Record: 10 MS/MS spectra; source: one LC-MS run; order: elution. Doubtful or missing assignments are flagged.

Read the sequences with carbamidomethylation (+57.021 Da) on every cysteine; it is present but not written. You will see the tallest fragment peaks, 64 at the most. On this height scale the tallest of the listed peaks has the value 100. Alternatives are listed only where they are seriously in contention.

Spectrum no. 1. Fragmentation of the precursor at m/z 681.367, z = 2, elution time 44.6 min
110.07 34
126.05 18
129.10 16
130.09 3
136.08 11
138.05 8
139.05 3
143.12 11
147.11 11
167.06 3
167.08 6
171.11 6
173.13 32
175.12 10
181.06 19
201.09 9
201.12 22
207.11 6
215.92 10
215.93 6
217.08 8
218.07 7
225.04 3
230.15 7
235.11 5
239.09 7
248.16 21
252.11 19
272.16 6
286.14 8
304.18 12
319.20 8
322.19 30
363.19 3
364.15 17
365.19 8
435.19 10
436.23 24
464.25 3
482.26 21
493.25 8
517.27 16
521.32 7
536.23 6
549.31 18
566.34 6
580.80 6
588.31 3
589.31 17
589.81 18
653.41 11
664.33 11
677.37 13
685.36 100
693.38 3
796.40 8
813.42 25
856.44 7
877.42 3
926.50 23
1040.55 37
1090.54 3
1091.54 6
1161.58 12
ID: ALHNLQPAPGSTR
Conf.: 99%
Labelled peaks: 685.36 y7, 1040.55 y10, 110.07 imm H, 322.19 b3, 813.42 y8, 436.23 b4, 926.50 y9, 252.11 internal HN, 549.31 b5, 589.81 y11++ 13C, 589.31 y11++, 517.27 y5, 677.37 b6, 304.18 b3-H2O, 175.12 y1, 365.19 internal LHN, 796.40 y8-NH3, 493.25 internal HNLQ, 521.32 a5, 580.80 y11-NH3++, 588.31 y6

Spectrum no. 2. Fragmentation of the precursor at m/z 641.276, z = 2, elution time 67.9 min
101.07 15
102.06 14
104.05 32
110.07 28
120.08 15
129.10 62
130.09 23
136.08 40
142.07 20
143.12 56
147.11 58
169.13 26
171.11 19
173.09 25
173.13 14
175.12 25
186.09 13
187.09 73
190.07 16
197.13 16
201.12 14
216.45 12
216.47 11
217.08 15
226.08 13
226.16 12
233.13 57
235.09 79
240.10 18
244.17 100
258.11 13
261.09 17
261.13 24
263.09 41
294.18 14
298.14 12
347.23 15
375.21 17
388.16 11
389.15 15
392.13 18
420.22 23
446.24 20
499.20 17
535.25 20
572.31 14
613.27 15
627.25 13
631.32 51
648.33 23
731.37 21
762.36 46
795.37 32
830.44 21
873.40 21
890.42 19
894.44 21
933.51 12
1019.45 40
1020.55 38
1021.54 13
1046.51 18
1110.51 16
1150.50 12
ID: MMEQMGQAMPK
Conf.: 99%
Labelled peaks: 244.17 y2, 235.09 a2, 129.10 y1-H2O, 147.11 y1, 631.32 y6, 762.36 y7, 263.09 b2, 104.05 imm M, 130.09 y1-NH3, 873.40 y8-NH3, 446.24 y4, 890.42 y8, 392.13 b3, 375.21 y3, 101.07 imm Q, 389.15 internal MEQ, 102.06 imm E, 226.16 y2-H2O, 1150.50 y10, 388.16 internal MGQA

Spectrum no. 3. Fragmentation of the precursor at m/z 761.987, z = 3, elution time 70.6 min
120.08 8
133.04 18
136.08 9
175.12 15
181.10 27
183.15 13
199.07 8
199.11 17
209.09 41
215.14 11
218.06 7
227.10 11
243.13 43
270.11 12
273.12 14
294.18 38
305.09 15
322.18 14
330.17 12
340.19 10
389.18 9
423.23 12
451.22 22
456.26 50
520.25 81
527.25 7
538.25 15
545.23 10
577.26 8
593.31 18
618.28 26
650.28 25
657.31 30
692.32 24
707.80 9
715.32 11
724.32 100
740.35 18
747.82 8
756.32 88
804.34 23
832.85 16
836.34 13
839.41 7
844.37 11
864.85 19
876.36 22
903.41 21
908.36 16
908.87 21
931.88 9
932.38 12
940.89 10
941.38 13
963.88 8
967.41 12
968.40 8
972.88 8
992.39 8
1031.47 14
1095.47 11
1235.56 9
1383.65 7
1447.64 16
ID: EPIESGCPDGFQYM(+15.99)HPTM(+15.99)R
Conf.: 99%
Labelled peaks: 724.32 y12-CH4SO++, 756.32 y12++, 520.25 y4, 456.26 y4-CH4SO, 243.13 internal IE, 209.09 b2-H2O, 657.31 y5, 618.28 y10-CH4SO++, 650.28 y10++, 804.34 y6, 451.22 b4-H2O, 876.36 y15-CH4SO++, 908.87 y15++ 13C, 903.41 y7-CH4SO, 864.85 y14++, 133.04 imm C(cam), 740.35 y6-CH4SO, 593.31 y5-CH4SO, 199.11 a2, 832.85 y14-CH4SO++, 1447.64 y12-CH4SO, 908.36 y15++, 305.09 internal SGC, 538.25 b5-H2O, 175.12 y1, 1031.47 y8-CH4SO, 322.18 b3-H2O, 941.38 y16-CH4SO++ 13C, 836.34 y13++, 967.41 y7, 330.17 internal IES, 270.11 internal PDG, 1095.47 y8, 215.14 internal IE-CO, 227.10 b2, 940.89 y16-CH4SO++, 545.23 internal PDGFQ, 340.19 b3, 1235.56 y10-CH4SO, 136.08 imm Y, 707.80 y11++, 963.88 y16-H2O++, 972.88 y16++, 120.08 imm F, 218.06 internal GC

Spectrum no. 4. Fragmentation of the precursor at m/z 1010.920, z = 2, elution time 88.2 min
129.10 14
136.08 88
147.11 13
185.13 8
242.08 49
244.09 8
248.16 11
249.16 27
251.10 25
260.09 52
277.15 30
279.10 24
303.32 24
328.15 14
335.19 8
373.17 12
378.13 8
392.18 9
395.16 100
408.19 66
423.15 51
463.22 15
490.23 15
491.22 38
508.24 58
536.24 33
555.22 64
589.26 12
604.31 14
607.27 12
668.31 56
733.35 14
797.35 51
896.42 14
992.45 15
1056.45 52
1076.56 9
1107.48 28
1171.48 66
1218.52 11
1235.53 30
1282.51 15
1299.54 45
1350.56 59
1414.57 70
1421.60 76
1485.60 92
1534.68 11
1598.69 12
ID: GSDYLADQDCVELM(+15.99)CTK
Conf.: 99%
Labelled peaks: 395.16 a4, 1485.60 y12, 136.08 imm Y, 1421.60 y12-CH4SO, 1414.57 y11, 408.19 y3, 1171.48 y9, 555.22 y4, 1350.56 y11-CH4SO, 508.24 a5, 668.31 y5, 1056.45 y8, 260.09 b3, 797.35 y6, 423.15 b4, 242.08 b3-H2O, 1299.54 y10, 536.24 b5, 277.15 internal YL, 1235.53 y10-CH4SO, 1107.48 y9-CH4SO, 249.16 internal YL-CO, 251.10 internal DY-CO, 279.10 internal DY, 992.45 y8-CH4SO, 463.22 internal DYLA, 1282.51 y10-NH3, 604.31 y5-CH4SO, 733.35 y6-CH4SO, 896.42 y7, 129.10 y1-H2O, 147.11 y1, 607.27 b6, 1598.69 y13, 589.26 b6-H2O, 248.16 y2, 1534.68 y13-CH4SO, 392.18 internal DYL, 244.09 internal DQ, 185.13 internal LA

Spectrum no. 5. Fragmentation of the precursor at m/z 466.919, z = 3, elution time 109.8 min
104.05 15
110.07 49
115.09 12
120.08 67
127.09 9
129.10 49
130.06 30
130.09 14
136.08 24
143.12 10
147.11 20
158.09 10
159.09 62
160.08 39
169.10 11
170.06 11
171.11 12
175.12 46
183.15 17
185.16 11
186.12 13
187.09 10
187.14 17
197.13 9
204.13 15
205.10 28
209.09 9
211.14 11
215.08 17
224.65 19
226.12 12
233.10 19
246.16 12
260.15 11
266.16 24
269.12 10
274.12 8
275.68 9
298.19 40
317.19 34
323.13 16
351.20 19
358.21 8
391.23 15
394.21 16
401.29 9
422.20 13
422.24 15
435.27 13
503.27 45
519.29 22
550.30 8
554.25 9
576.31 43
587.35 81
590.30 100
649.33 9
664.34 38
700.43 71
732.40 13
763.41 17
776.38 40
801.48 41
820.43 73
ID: HKPIFWSWAAR
Conf.: 99%
Labelled peaks: 590.30 y5, 120.08 imm F, 159.09 imm W, 110.07 imm H, 175.12 y1, 503.27 y4, 776.38 y6, 317.19 y3, 266.16 b2, 246.16 y2, 158.09 y1-NH3, 358.21 internal PIF

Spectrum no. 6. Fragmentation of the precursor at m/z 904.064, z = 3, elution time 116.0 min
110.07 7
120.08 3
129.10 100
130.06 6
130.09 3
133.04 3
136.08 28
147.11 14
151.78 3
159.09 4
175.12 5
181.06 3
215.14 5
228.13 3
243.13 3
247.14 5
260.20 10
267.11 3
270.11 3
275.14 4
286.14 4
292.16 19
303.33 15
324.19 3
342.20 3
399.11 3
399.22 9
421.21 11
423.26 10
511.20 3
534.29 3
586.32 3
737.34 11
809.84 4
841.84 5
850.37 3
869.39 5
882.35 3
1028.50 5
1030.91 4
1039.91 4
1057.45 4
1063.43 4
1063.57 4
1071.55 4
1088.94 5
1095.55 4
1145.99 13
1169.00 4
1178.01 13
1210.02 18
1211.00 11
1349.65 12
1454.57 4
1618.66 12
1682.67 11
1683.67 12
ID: YKELVEEHPMCSGCWM(+15.99)AYYIK
Conf.: 75%
Other contenders: YKELVEEHPM(+15.99)CSGCWMAYYIK 10%
Labelled peaks, taking the likeliest candidate: 129.10 y1-H2O, 136.08 imm Y, 292.16 b2, 1210.02 y19++, 147.11 y1, 1178.01 y19-CH4SO++, 1683.67 y13 13C, 1682.67 y13, 421.21 b3, 423.26 y3, 260.20 y2, 110.07 imm H, 1028.50 b8, 841.84 y13++, 1088.94 y17++, 809.84 y13-CH4SO++, 159.09 imm W, 275.14 b2-NH3, 1454.57 y11, 1030.91 y16-NH3++, 534.29 b4, 586.32 y4, 130.09 y1-NH3, 342.20 internal ELV, 133.04 imm C(cam)

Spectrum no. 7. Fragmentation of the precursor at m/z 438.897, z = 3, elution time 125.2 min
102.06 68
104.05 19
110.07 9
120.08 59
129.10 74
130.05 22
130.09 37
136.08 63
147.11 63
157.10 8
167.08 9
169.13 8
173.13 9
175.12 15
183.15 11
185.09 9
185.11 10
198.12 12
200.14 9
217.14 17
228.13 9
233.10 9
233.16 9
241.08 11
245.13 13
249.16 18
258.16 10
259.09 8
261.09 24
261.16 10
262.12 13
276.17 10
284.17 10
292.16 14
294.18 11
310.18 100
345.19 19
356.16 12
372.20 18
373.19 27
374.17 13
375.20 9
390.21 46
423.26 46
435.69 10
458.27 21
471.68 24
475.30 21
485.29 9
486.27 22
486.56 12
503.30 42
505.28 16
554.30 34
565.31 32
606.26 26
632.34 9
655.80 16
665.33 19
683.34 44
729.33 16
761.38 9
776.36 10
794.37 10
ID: KFNLEEMLYK
Conf.: 99%
Labelled peaks: 310.18 y2, 129.10 y1-H2O, 102.06 imm E, 136.08 imm Y, 147.11 y1, 120.08 imm F, 423.26 y3, 390.21 b3, 683.34 y5, 503.30 b4, 130.09 y1-NH3, 554.30 y4, 373.19 b3-NH3, 261.09 internal EM, 486.27 b4-NH3, 475.30 a4, 104.05 imm M, 665.33 y5-H2O, 372.20 b3-H2O, 217.14 internal ML-CO, 292.16 y2-H2O, 262.12 internal FN, 245.13 internal ML, 241.08 internal EE-H2O, 794.37 y6-H2O, 276.17 b2, 258.16 b2-H2O, 632.34 b5, 485.29 b4-H2O, 233.10 internal EM-CO, 375.20 internal FNL, 761.38 b6, 200.14 internal NL-CO, 228.13 internal NL, 259.09 internal EE

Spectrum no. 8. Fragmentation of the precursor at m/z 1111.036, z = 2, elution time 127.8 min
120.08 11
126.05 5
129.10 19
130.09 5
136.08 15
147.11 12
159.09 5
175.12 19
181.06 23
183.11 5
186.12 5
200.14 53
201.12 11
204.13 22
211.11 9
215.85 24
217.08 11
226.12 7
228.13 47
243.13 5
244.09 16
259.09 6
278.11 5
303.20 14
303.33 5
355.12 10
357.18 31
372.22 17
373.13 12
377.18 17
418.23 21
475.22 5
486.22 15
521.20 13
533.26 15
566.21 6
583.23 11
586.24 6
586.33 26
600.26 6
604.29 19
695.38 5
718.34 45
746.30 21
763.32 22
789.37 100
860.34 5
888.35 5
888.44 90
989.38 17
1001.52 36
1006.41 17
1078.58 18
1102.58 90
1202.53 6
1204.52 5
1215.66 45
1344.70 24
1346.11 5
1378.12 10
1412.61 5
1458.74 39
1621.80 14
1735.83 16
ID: NLEENYNEITIVANADDVGK
Conf.: 99%
Labelled peaks: 789.37 y8, 1102.58 y11, 888.44 y9, 200.14 a2, 228.13 b2, 1215.66 y12, 718.34 y7, 1458.74 y14, 1001.52 y10, 357.18 b3, 1344.70 y13, 204.13 y2, 763.32 b6, 746.30 b6-NH3, 418.23 y4, 604.29 y6, 129.10 y1-H2O, 989.38 b8-NH3, 1006.41 b8, 1735.83 y16, 244.09 internal EN, 486.22 b4, 533.26 y5, 136.08 imm Y, 1621.80 y15, 303.20 y3, 521.20 internal ENYN, 373.13 internal EEN, 147.11 y1, 583.23 b5-NH3, 355.12 internal EEN-H2O, 211.11 b2-NH3, 600.26 b5, 1202.53 b10-H2O, 259.09 internal EE, 278.11 internal NY, 243.13 internal LE, 860.34 b7-NH3, 130.09 y1-NH3, 186.12 y2-H2O

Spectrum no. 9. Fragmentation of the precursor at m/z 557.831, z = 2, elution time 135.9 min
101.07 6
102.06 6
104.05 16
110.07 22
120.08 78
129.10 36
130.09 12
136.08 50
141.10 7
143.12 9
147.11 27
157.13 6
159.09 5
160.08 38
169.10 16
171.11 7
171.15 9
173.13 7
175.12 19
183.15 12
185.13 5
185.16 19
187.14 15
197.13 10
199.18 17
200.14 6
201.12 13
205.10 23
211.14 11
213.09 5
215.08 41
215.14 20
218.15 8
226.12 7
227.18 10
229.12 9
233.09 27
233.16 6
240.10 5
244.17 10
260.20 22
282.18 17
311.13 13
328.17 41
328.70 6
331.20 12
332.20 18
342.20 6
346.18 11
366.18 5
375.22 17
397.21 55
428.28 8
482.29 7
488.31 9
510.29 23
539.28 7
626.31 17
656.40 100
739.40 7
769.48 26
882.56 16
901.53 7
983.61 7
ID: MTILPAIDLK
Conf.: 99%
Labelled peaks: 656.40 y6, 397.21 internal PAID, 328.17 b3-H2O, 215.08 b2-H2O, 129.10 y1-H2O, 233.09 b2, 147.11 y1, 769.48 y7, 205.10 a2, 510.29 internal PAIDL, 260.20 y2, 282.18 internal LPA, 375.22 y3, 104.05 imm M, 882.56 y8, 130.09 y1-NH3, 346.18 b3, 488.31 y4, 983.61 y9, 328.70 y6++, 342.20 internal IDL

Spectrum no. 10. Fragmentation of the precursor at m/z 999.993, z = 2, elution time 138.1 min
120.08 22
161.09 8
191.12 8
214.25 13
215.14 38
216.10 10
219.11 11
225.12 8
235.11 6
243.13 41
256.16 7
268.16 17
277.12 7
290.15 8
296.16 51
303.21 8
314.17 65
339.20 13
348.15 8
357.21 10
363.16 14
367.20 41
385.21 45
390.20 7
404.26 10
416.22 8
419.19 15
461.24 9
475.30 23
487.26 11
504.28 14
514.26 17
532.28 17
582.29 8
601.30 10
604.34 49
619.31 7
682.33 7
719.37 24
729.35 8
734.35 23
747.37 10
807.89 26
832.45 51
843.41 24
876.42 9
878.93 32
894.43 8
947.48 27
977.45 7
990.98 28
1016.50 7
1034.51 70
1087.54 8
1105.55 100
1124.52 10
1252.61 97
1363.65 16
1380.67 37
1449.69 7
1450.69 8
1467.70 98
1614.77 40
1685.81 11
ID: ELAAFSQFASDLDEATRK
Conf.: 99%
Labelled peaks: 1105.55 y10, 1467.70 y13, 1252.61 y11, 1034.51 y9, 314.17 b3, 296.16 b3-H2O, 832.45 y7, 604.34 y5, 385.21 b4, 243.13 b2, 367.20 b4-H2O, 1614.77 y14, 215.14 a2, 1380.67 y12, 878.93 y16++, 990.98 precursor-H2O++, 947.48 y8, 807.89 y14++, 719.37 y6, 843.41 y15++, 734.35 y13++, 475.30 y4, 120.08 imm F, 514.26 b5-H2O, 532.28 b5, 1363.65 y12-NH3, 363.16 internal FSQ, 504.28 a5, 1685.81 y15, 219.11 internal AF, 357.21 a4, 747.37 b7, 601.30 b6-H2O, 404.26 y3, 216.10 internal SQ, 876.42 b8-H2O, 290.15 internal AAF, 1450.69 y13-NH3, 225.12 b2-H2O, 894.43 b8, 303.21 y2, 191.12 internal AF-CO, 729.35 b7-H2O, 1087.54 y10-H2O, 1449.69 y13-H2O, 1016.50 y9-H2O, 256.16 internal LAA, 682.33 y12-NH3++, 619.31 b6, 235.11 internal FS

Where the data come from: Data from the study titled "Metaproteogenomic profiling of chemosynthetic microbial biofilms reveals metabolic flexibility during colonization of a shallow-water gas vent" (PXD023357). Recorded for this sample: organism: microbial mat metagenome (Epsilon- and Gammaproteobacteria); material: filamentous microbial biofilm; setting: shallow-water marine gas vent, about 3 m depth; extract: total protein, Laemmli buffer and urea, in-gel trypsin digest; method: label-free nanoLC-MS/MS, C18, Q Exactive HF, data-dependent acquisition. The proteins were cleaved with trypsin.